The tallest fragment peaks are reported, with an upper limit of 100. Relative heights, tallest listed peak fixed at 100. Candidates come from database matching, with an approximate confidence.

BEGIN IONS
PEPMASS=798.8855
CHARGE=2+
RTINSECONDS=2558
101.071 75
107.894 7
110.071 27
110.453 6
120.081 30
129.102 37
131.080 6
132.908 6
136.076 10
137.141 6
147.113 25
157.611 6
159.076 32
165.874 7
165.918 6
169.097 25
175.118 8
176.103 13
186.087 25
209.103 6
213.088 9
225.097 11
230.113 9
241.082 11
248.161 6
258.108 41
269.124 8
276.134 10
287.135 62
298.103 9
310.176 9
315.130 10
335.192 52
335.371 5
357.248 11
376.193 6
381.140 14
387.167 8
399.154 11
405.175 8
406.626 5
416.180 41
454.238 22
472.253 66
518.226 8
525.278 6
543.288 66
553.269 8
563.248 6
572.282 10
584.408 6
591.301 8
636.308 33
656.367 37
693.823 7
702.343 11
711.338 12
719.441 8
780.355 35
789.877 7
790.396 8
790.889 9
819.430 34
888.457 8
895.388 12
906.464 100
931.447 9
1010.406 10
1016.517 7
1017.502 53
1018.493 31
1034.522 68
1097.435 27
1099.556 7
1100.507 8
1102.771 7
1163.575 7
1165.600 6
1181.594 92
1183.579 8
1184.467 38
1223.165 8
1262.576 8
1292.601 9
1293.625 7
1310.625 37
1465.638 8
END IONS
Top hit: TGQEFQSYLAHSTK
Assignment confidence: very strong, 99%
Elemental formula: C70H105N19O24; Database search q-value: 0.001; From protein: Hypothetical YycN protein (yycN, A3KLB2); Location: 9-22
Interpreted peaks: 101.071 Q immonium; 110.071 H immonium; 120.081 F immonium; 129.102 y1-18; 131.080 a2; 136.076 Y immonium; 147.113 y1; 159.076 b2; 186.087 int. GQ; 209.103 int. AH; 225.097 int. HS; 230.113 int. QE-28; 248.161 y2; 258.108 int. QE; 269.124 b3-18; 276.134 int. FQ; 287.135 b3; 315.130 int. GQE; 335.192 y3; 387.167 int. QEF-18; 399.154 b4-17; 405.175 int. QEF; 416.180 b4; 454.238 y4-18; 472.253 y4; 525.278 y5-18; 543.288 y5; 563.248 b5; 591.301 y10^2+; 656.367 y6; 711.338 y12-17^2+; 789.877 p-18^2+; 819.430 y7; 888.457 y8-18; 906.464 y8; 1016.517 y9-18; 1017.502 y9-17; 1034.522 y9; 1163.575 y10-18; 1181.594 y10; 1262.576 b11; 1293.625 y11-17; 1310.625 y11

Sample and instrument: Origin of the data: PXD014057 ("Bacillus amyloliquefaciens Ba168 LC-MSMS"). The sample is from Bacillus amyloliquefaciens. Sample conditions: strain: Ba168 (CGMCC 6462); material: culture supernatant proteins; medium: inorganic nitrogen medium (glucose, ammonium sulfate); time: 72 h; extract: ammonium sulfate precipitate, tryptic digest. Enzyme: trypsin. Data acquired on Q Exactive.